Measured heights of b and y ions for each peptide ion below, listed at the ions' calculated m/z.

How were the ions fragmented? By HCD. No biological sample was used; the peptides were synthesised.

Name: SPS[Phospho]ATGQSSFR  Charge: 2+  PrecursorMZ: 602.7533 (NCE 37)
175.119 [21] = y1+
185.092 [19] = b2+
322.187 [7] = y2+
352.090 [4] = b3+
391.693 [1] = y7++
409.219 [12] = y3+
496.251 [34] = y4+
624.310 [17] = y5+
681.331 [81] = y6+
782.379 [100] = y7+
853.416 [90] = y8+

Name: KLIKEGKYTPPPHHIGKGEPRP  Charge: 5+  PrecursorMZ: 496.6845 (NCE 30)
116.071 [4] = y1+
185.116 [7] = y3++
242.186 [10] = b2+
272.172 [6] = y2+
330.854 [37] = y9+++
342.195 [3] = y6++
355.270 [7] = b3+
369.224 [98] = y3+
370.706 [9] = y7++
386.901 [14] = b10+++
399.266 [9] = b7++
408.891 [4] = y11+++
419.252 [10] = b11+++
427.248 [25] = y8++
441.242 [25] = y12+++
451.603 [3] = b12+++
473.593 [88] = y13+++
480.797 [5] = b8++
483.365 [4] = b4+
495.778 [70] = y9++
497.289 [100] = b13+++
498.267 [5] = y4+
507.276 [11] = y14+++
531.321 [20] = b9++
555.289 [34] = y5+
564.307 [38] = y10++
579.848 [15] = b10++
604.329 [6] = y16+++
612.408 [5] = b5+
612.833 [71] = y11++
623.336 [7] = y17+++
628.374 [5] = b11++
661.360 [74] = y12++
666.350 [10] = y18+++
669.429 [8] = b6+
676.900 [4] = b12++
683.383 [4] = y6+
709.048 [22] = y19+++
709.886 [62] = y13++
740.405 [29] = y7+
745.430 [11] = b13++
760.410 [8] = y14++
853.489 [11] = y8+
990.548 [6] = y9+

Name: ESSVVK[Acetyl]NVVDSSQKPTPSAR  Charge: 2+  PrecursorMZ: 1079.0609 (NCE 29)
175.119 [11] = y1+
304.114 [7] = b3+
403.182 [24] = b4+
430.241 [35] = y4+
502.251 [7] = b5+
628.341 [100] = y6+
672.356 [7] = b6+
743.386 [6] = y14++
756.436 [23] = y7+
786.399 [5] = b7+
828.439 [37] = y15++
877.973 [27] = y16++
885.468 [19] = b8+
927.508 [6] = y17++
971.024 [21] = y18++
971.527 [23] = y9+
1014.540 [7] = y19++
1058.559 [68] = y10+
1099.563 [6] = b10+
1173.586 [47] = y11+
1272.654 [65] = y12+
1273.627 [14] = b12+
1371.723 [25] = y13+
1485.766 [46] = y14+
1655.871 [32] = y15+

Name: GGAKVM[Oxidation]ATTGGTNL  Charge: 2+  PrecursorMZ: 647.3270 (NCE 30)
132.102 [31] = y1+
186.087 [7] = b3+
246.145 [100] = y2+
314.182 [17] = b4+
347.193 [18] = y3+
404.214 [9] = y4+
413.251 [46] = b5+
445.724 [7] = b10++
461.235 [16] = y5+
474.234 [30] = b11++
524.758 [37] = b12++
560.286 [81] = b6+
562.283 [27] = y6+
581.780 [12] = b13++
631.323 [45] = b7+
663.331 [11] = y7+
732.371 [74] = b8+
734.368 [16] = y8+
833.419 [63] = b9+
890.440 [32] = b10+
947.461 [45] = b11+
1048.509 [54] = b12+
1162.552 [17] = b13+

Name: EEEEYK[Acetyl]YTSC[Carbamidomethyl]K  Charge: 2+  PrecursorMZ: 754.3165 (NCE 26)
147.113 [6] = y1+
259.092 [44] = b2+
307.143 [17] = y2+
388.135 [10] = b3+
394.175 [40] = y3+
414.700 [3] = y6++
495.223 [60] = y4+
496.231 [18] = y7++
517.178 [7] = b4+
560.753 [1] = y8++
625.274 [3] = y9++
658.286 [100] = y5+
680.241 [4] = b5+
828.392 [77] = y6+
850.346 [4] = b6+
991.455 [69] = y7+
1013.410 [2] = b7+
1114.458 [1] = b8+
1120.498 [33] = y8+
1249.541 [33] = y9+
1378.583 [1] = y10+

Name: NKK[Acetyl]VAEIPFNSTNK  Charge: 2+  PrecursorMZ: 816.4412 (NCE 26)
147.113 [2] = y1+
243.145 [20] = b2+
261.156 [5] = y2+
362.203 [5] = y3+
413.251 [41] = b3+
449.235 [4] = y4+
512.319 [35] = b4+
563.278 [5] = y5+
583.356 [15] = b5+
695.372 [6] = y12++
710.347 [1] = y6+
712.399 [13] = b6+
759.420 [13] = y13++
807.400 [100] = y7+
825.483 [49] = b7+
920.484 [22] = y8+
1049.526 [20] = y9+
1120.563 [65] = y10+
1219.632 [53] = y11+
1371.727 [1] = b12+
1389.737 [36] = y12+

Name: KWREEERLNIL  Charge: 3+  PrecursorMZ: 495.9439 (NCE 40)
132.102 [30] = y1+
245.186 [4] = y2+
429.709 [3] = b6++
471.283 [2] = b3+
507.759 [19] = b7++
564.301 [5] = b8++
586.325 [11] = y9++
600.325 [18] = b4+
621.323 [100] = b9++
628.414 [3] = y5+
677.865 [2] = b10++
679.365 [61] = y10++
729.368 [4] = b5+
757.457 [3] = y6+
858.410 [5] = b6+
1015.542 [5] = y8+

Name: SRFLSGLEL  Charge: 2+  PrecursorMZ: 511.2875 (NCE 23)
132.102 [48] = y1+
244.140 [7] = b2+
261.145 [18] = y2+
324.677 [2] = b6++
374.229 [1] = y3+
381.219 [18] = b7++
431.250 [1] = y4+
445.740 [26] = b8++
504.293 [15] = b4+
518.282 [4] = y5+
591.325 [11] = b5+
648.346 [27] = b6+
761.430 [100] = b7+
890.473 [99] = b8+

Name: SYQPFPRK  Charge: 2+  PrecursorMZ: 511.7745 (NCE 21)
251.103 [20] = b2+
322.698 [1] = y5++
379.161 [24] = b3+
386.727 [18] = y6++
400.267 [4] = y3+
468.259 [3] = y7++
547.335 [2] = y4+
644.388 [100] = y5+
772.446 [10] = y6+

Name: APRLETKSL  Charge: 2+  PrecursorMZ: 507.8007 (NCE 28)
132.102 [14] = y1+
219.134 [59] = y2+
325.198 [2] = b3+
334.690 [2] = b6++
347.229 [7] = y3+
398.737 [47] = b7++
423.756 [2] = y7++
442.253 [100] = b8++
448.277 [8] = y4+
472.282 [8] = y8++
567.325 [38] = b5+
668.373 [60] = b6+
796.468 [99] = b7+
883.500 [4] = b8+

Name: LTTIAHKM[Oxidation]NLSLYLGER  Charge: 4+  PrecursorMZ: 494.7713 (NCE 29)
175.119 [12] = y1+
215.139 [17] = b2+
237.637 [9] = y4++
304.162 [3] = y2+
316.187 [2] = b3+
319.169 [6] = y5++
361.183 [100] = y3+
474.267 [81] = y4+
513.774 [3] = b9++
516.605 [2] = y13+++
554.299 [3] = y14+++
570.316 [7] = b10++
587.982 [7] = y15+++
601.322 [3] = b16+++
613.832 [15] = b11++
621.665 [13] = y16+++
637.330 [43] = y5+
670.374 [20] = b12++
738.885 [5] = y12++
750.414 [11] = y6+
751.905 [11] = b13++
774.404 [6] = y13++
830.946 [3] = y14++
837.446 [10] = y7+
912.497 [1] = b8+
1026.540 [1] = b9+
1139.624 [2] = b10+